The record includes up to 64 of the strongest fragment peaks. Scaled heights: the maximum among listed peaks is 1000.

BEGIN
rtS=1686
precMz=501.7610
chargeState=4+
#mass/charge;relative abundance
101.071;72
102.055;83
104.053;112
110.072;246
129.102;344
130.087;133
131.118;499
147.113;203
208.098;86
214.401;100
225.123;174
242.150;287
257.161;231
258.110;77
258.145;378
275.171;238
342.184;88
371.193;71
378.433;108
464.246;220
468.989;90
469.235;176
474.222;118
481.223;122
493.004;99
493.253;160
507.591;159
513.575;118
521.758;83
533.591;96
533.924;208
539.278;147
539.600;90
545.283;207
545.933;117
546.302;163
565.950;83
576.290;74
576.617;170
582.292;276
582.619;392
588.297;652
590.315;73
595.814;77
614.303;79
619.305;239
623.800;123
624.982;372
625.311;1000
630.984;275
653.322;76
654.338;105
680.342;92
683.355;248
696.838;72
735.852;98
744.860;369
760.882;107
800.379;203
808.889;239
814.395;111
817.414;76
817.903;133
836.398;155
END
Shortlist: {"LQELHRAGGDLMHRDQK": "high, 99%"}
Mods: none; Cleavages seen: 12 of 16; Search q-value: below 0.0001; From protein: Diacylglycerol kinase zeta (Dgkz, Q80UP3); Organism: Mus musculus; Residues the ladder does not order: H5-R6, A7-G9, R14-D15
Matched peaks: 101.07 -> imm. Q | 102.06 -> imm. E | 104.05 -> imm. M | 110.07 -> imm. H | 129.10 -> y1-H2O | 130.09 -> y1-NH3 | 147.11 -> y1 | 225.12 -> b2-NH3 | 242.15 -> b2 | 257.16 -> y2-H2O | 258.15 -> y2-NH3 | 275.17 -> y2 | 342.18 -> y5++ | 371.19 -> b3 | 464.25 -> y7++ | 507.59 -> y13+++ | 521.76 -> y8++ | 539.28 -> b10++ | 545.28 -> y14+++ | 546.30 -> y4 | 588.30 -> y15+++ | 595.81 -> b11++ | 614.30 -> y11++ | 630.98 -> y16+++ | 683.36 -> y5 | 760.88 -> y13++ | 814.40 -> y6 | 817.41 -> y14++

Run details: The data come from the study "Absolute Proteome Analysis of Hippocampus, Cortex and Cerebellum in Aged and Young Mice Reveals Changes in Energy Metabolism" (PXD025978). Sample organism: Mus musculus. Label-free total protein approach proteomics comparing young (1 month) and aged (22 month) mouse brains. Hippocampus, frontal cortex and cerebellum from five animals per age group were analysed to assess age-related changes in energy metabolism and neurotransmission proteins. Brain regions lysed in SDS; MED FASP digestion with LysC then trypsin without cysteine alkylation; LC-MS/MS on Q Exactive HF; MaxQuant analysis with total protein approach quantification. Recorded for this sample: strain: C57BL/10J; extract: SDS lysate, MED FASP LysC and trypsin digest. The digestion used trypsin. Instrument used: Q Exactive HF. Fragmentation used: HCD.